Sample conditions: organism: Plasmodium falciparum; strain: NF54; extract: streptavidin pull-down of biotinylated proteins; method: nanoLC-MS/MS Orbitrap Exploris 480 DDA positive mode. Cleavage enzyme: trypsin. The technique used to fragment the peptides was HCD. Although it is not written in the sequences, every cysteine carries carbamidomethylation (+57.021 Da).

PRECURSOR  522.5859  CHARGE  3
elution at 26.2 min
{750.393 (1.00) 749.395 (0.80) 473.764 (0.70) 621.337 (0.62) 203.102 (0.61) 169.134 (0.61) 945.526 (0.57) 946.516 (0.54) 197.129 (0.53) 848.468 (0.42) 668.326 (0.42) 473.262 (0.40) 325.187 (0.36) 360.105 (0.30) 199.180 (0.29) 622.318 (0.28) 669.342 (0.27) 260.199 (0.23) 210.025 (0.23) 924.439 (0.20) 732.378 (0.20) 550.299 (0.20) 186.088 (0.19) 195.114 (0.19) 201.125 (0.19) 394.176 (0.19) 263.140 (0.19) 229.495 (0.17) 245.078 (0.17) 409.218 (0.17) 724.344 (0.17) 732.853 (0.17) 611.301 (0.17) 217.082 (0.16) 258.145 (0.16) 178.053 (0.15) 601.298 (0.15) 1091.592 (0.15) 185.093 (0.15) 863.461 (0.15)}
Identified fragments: y3 394.176 | y6 750.393 | y7 863.461 | y9 1091.592 | y11^2 668.326 | y12^2 732.853 | y6-H2O 732.378 | y12-NH3^2 724.344 | a2 203.102 | int. DED 360.105
Proposed sequence: TEDEDIIKDISCK (0.99)
Elemental formula: C64H108N16O27S; Precursor error: +4.3 ppm; Matched intensity: 26%; Backbone bonds with an ion: 6 of 12; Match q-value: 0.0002; Order taken from the database: D3-E4, D5-I6, K8-I10, S11-K13